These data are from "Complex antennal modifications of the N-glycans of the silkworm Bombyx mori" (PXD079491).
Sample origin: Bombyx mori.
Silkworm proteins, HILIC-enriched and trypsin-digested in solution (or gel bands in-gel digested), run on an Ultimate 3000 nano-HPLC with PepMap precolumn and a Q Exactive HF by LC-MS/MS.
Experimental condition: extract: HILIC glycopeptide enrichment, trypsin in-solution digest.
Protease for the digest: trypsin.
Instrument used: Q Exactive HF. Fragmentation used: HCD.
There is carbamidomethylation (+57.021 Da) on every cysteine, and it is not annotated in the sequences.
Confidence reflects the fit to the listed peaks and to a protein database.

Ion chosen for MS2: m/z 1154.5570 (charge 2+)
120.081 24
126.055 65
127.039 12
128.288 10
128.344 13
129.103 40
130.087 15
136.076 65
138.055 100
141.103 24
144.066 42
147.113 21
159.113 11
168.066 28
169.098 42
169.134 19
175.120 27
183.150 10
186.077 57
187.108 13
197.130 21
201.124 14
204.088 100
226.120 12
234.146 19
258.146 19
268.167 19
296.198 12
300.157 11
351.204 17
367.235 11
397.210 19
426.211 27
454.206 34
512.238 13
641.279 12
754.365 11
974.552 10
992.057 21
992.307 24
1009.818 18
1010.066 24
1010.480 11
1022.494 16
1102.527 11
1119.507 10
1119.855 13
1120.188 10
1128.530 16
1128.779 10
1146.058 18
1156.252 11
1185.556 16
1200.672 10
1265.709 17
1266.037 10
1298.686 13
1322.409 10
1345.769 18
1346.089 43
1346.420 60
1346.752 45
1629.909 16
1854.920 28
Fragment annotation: 129.103 = y1-H2O, 130.087 = y1-NH3, 136.076 = imm(Y), 147.113 = y1, 234.146 = y2, 397.210 = y3, 426.211 = a4, 454.206 = b4, 512.238 = y4, 641.279 = y5, 754.365 = y6, 1010.480 = y8, 1022.494 = b9, 1146.058 = precursor-NH3²⁺, 1185.556 = b10, 1854.920 = y15
First choice: TSQHPETLQYIQQLEDYSK
Probability correct: 99%
Elemental formula: C101H154N26O36
Monoisotopic mass: 2307.1019 Da
Mass error: -1.1 ppm
Intensity explained: 24%
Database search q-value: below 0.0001
Source protein: KETTIN (Bmkettin, Q8T103)
Position in protein: 737-755
Species: Bombyx mori
Residues the ladder does not order: T1-H4, P5-Q9